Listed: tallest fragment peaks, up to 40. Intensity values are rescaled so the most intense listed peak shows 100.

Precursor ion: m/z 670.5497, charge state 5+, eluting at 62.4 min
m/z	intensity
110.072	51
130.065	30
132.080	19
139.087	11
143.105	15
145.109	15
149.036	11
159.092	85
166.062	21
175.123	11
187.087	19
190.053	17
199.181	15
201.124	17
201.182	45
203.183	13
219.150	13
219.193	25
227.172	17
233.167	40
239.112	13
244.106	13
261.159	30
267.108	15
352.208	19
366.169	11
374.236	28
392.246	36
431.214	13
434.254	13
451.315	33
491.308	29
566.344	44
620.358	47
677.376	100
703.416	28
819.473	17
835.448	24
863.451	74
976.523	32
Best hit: (+304.21)-SVEGWILFVTGVHEEATEEDIHDK(+304.21) (high)
Molecular formula: C136[13C]14H230N36[15N]2O48 | Source protein: RNA-binding protein 8A (RBM8A, Q9Y5S9) | Species: Homo sapiens
Labelled peaks:
y1 451.32
y2 566.34
y3 703.42
y3++ 352.21
b1 392.25
b2 491.31
b3 620.36
b4 677.38
b5 863.45
b6 976.52
int(VT) 201.12
int(HE-CO) 239.11
int(GW) 244.11
int(LF) 261.16
int(HE) 267.11
immonium H 110.07
immonium W 159.09

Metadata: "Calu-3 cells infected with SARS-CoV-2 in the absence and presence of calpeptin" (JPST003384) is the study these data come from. This sample is of Homo sapiens origin. Conditions of this sample: strain: Calu-3; material: cells. Digestion protease: trypsin. Instrument for these spectra: TripleTOF 5600.